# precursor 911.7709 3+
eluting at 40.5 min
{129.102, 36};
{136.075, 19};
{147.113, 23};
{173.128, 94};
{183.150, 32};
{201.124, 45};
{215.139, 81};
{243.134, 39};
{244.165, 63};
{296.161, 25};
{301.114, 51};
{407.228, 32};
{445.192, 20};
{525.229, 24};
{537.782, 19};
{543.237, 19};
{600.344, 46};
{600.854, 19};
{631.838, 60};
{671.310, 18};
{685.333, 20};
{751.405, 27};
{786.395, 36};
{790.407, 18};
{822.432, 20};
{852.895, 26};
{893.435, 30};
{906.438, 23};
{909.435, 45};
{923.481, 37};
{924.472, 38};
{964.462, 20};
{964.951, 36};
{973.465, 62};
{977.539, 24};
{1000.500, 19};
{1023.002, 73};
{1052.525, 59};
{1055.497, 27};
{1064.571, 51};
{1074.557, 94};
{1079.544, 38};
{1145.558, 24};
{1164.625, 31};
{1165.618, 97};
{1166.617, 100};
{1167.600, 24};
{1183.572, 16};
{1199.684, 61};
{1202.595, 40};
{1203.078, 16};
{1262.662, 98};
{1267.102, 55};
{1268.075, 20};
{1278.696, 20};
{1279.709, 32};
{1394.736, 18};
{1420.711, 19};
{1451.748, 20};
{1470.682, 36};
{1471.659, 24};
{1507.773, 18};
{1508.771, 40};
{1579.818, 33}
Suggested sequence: TVEDMLVQLDEEEQPEEMKAITR
Conf.: 90%
Other possibilities: none in contention
PTMs: none
Elemental formula: C114H189N29O44S2
Calculated monoisotopic mass: 2732.2885 Da
Explained intensity: 27%
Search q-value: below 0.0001
Protein match: Lipoprotein (Celly_2340, F0RGV5)
Species: Cellulophaga lytica
Neutral mass: 2732.291 Da
Order taken from the database: T1-V2, E3-D4, D10-Q14, P15-R23
Peak assignments: a2 173.128, b2 201.124, b4 445.192, y9^2 537.782, b6-H2O 671.310, y14^2 852.895, y15^2 909.435, y16-H2O^2 964.462, y16-NH3^2 964.951, y16^2 973.465, y17^2 1023.002, y9 1074.557, y18^2 1079.544, y21^2 1267.102
Looks chimeric with: EAGDVGRPAAMQEGTPIETAFNELTK (3+, m/z 911.45): y1 147.113, b7 685.333, y6 751.405, y8 923.481, y9 1052.525, b11 1055.497, y10 1165.618, y11 1262.662

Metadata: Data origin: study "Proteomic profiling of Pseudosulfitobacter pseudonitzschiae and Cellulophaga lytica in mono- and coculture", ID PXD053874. The study covers Cellulophaga lytica and Pseudosulfitobacter pseudonitzschiae. Digestion enzyme: trypsin. Precursors were fragmented using HCD; instrument: Orbitrap Exploris 480.